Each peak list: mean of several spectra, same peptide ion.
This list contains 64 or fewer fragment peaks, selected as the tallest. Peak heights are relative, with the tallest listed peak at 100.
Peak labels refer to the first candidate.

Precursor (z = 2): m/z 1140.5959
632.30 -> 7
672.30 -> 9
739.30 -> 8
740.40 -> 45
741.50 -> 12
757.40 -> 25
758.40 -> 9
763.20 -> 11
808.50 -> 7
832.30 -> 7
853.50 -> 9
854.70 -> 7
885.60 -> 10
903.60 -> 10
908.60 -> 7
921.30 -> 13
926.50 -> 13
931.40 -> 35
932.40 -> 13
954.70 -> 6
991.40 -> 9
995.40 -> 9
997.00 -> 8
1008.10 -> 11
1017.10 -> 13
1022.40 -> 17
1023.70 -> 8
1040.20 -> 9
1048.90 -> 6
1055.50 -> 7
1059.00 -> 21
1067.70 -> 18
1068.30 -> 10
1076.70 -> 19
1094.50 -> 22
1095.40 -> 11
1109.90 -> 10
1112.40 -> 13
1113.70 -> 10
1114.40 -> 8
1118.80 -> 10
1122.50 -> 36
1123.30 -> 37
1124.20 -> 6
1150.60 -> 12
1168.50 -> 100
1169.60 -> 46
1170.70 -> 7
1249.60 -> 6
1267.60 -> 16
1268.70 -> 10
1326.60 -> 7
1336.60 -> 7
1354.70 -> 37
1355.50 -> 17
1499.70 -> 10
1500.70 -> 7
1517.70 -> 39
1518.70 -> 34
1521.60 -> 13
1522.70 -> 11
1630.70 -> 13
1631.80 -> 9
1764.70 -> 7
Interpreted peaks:
y7: 757.40
y10 +PWK: 1168.50
y11 +V: 1267.60
y12 +S: 1354.70
y13 +Y: 1517.70
y14 +I: 1630.70
y17(2+) +SFQ: 997.00
y18(2+) +C: 1048.90
b7: 763.20
b10 +YSV: 1112.40
b18(2+): 1017.10
y7-H2O: 739.30
y10-H2O: 1150.60
y11-H2O: 1249.60
y12-H2O: 1336.60
y13-H2O: 1499.70
b6-H2O: 632.30
b9-H2O: 995.40
b10-H2O: 1094.50
y7 13C: 758.40
y10 13C: 1169.60
y11 13C: 1268.70
y12 13C: 1355.50
y13 13C: 1518.70
y14 13C: 1631.80
Possible peptides:
1. ALCSFQIYSVPWKGTHTLTK (almost certain, 99%)
Mods: none | Chemical formula: C106H162N26O28S | Theoretical neutral mass: 2279.1773 Da | Taxon: Rattus norvegicus | Residues whose order the peaks leave open: A1-L2, S4-Q6, P11-K13, G14-L18, T19-K20

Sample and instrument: Organism(s): Rattus norvegicus. The peptide ions were fragmented by CID. MS2 resolution: low (0.5 m/z tolerance).